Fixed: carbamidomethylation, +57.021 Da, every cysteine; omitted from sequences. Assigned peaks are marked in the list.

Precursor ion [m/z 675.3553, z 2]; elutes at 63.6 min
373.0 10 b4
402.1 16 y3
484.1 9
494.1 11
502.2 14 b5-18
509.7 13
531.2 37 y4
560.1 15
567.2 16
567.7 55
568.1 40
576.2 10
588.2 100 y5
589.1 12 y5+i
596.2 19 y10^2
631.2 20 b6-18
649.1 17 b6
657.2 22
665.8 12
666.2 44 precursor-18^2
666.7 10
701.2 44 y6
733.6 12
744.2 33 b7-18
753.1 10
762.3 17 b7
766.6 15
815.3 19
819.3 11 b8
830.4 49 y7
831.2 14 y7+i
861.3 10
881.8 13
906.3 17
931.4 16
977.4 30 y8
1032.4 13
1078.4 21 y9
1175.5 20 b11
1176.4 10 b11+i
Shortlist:
#1 ASITFEIGEQVR, 99%
Calculated monoisotopic mass: 1348.6987 Da
Precursor error: -1.9 ppm
Backbone bonds with an ion: 9 of 11
Measured neutral mass: 1348.696 Da

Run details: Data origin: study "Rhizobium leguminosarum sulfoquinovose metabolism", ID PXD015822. Organism(s): Rhizobium cf. leguminosarum. Sample conditions: material: whole cell lysate; treatment: sulfoquinovose. Proteins were subjected to digestion with trypsin. Instrument used: LTQ Orbitrap Elite. Fragmentation used: CID. Fragments were measured at unit resolution, so match them within 0.5 m/z.